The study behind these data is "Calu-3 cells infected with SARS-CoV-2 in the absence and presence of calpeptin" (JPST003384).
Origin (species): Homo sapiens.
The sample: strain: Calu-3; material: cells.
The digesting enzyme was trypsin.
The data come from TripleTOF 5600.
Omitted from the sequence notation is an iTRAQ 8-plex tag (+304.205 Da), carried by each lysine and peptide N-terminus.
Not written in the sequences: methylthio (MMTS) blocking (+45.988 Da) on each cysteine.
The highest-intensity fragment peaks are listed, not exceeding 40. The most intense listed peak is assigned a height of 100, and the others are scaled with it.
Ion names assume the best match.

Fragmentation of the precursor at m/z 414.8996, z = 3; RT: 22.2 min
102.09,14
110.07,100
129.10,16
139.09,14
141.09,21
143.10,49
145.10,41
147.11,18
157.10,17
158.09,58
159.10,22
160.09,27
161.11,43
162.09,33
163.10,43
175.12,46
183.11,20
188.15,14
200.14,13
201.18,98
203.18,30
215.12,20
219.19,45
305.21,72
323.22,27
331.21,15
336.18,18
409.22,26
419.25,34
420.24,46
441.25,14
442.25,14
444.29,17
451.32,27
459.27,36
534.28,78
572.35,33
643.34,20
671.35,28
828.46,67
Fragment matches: 175.12 y1, 331.21 y3, 459.27 y4, 572.35 y5, 419.25 b1, 534.28 b2, 671.35 b3, 336.18 b3++, 215.12 y2-NH3, 643.34 a3, 409.22 precursor-NH3+++, 110.07 Imm-H, 305.21 tag ion
Best hit: NDHIQVGR
P(correct): 99%
Mods: only the fixed ones
Elemental formula: C45[13C]7H87N18[15N]O16
Calculated mass: 1241.6783 Da
Mass error: -1.1 ppm
Matched intensity: 38%
Cleavages seen: 6 of 7
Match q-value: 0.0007
From protein: DnaJ homolog subfamily C member 10 (DNAJC10, Q8IXB1)
Protein's organism: Homo sapiens
Measured neutral mass: 1241.677 Da
Residues the ladder does not order: V6-G7